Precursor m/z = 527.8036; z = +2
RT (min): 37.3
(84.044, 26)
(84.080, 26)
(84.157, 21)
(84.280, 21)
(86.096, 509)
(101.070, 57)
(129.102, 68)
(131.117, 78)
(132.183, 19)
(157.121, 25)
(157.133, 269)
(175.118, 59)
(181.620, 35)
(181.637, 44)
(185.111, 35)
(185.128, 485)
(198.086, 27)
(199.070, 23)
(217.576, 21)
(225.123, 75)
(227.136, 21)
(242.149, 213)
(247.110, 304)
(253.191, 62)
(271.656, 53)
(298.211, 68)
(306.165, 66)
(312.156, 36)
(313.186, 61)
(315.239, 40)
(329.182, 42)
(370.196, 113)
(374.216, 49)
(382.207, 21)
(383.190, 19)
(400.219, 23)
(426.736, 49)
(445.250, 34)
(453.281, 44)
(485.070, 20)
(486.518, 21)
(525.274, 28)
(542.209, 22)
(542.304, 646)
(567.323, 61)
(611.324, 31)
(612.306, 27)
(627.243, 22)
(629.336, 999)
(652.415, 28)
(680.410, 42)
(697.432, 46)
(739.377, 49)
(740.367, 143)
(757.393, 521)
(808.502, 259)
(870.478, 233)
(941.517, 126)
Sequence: IALQSPAGAAR (prob. 0.99)
Theoretical neutral mass: 1053.5931 Da | Precursor mass error: -0.4 ppm | Matched intensity: 76% | Bonds covered: 8 of 10 | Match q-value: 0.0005 | Order not fixed by the main ion series: G8-A10
What each peak is: 175.118: y1; 374.216: y4; 445.250: y5; 542.304: y6; 271.656: y6 2+; 629.336: y7; 757.393: y8; 870.478: y9; 941.517: y10; 185.128: b2; 298.211: b3; 525.274: y6-NH3; 611.324: y7-H2O; 612.306: y7-NH3; 306.165: y7-H2O 2+; 739.377: y8-H2O; 740.367: y8-NH3; 370.196: y8-H2O 2+; 426.736: y9-H2O 2+; 157.133: a2; 242.149: int. LQ; 313.186: int. ALQ; 329.182: int. LQS; 400.219: int. ALQS; 84.044: imm Q-NH3; 86.096: imm L/I; 101.070: imm Q

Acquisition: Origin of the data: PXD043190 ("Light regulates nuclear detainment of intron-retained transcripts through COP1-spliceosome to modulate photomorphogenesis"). The sample derives from Arabidopsis thaliana. Conditions of this sample: genotype: DCS3 overexpression (HA tag); treatment: immunoprecipitation bait DCS3 (HA tag). Digestion enzyme: trypsin. Run on Orbitrap Fusion, fragmented with HCD.